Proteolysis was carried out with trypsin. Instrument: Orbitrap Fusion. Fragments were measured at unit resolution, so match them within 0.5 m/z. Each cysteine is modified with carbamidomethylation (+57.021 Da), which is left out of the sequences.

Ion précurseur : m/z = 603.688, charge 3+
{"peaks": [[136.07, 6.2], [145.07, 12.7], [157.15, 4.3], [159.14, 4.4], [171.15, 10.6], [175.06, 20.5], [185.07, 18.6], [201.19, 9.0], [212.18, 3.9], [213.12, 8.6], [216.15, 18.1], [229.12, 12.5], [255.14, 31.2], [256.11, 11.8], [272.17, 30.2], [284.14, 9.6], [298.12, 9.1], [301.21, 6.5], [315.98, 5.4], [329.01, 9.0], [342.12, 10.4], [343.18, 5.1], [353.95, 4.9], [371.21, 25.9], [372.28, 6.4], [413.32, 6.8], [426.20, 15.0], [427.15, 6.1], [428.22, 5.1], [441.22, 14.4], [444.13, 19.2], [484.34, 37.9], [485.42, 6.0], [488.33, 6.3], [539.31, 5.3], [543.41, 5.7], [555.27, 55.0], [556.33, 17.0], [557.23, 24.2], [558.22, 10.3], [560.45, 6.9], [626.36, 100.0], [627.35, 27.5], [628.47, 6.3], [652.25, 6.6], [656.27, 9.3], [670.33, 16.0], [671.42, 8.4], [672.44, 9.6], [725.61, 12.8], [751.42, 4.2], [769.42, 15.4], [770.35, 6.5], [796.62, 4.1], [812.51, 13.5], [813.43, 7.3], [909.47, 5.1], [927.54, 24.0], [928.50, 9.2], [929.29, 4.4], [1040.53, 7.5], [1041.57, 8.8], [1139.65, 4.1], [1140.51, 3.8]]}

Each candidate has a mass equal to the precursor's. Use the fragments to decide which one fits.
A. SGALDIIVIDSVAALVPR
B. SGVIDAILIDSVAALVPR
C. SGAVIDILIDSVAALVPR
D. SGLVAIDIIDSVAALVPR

Which one? A, SGALDIIVIDSVAALVPR.

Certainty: 99%
Peak identities: y6 = 626.36; y5 = 555.27; y4 = 484.34; y2-NH3 = 255.14; y2 = 272.17; y6 M+1 = 627.35; y3 = 371.21; b6 = 557.23; y9 = 927.54; y1 = 175.06; b5 = 444.13; b3 = 216.15; y5 M+1 = 556.33; b7 = 670.33; b8 = 769.42; b5-H2O = 426.20; y8 = 812.51; b2 = 145.07; b6 M+1 = 558.22; y9 M+1 = 928.50; b4 = 329.01; b7 M+1 = 671.42; y10 = 1040.53; y8 M+1 = 813.43; b7-H2O = 652.25; a4 = 301.21; b8 M+1 = 770.35; y3 M+1 = 372.28; b5-H2O M+1 = 427.15; y4 M+1 = 485.42; b6-H2O = 539.31; y9-H2O = 909.47; y1-H2O = 157.15; b8-H2O = 751.42; y11 = 1139.65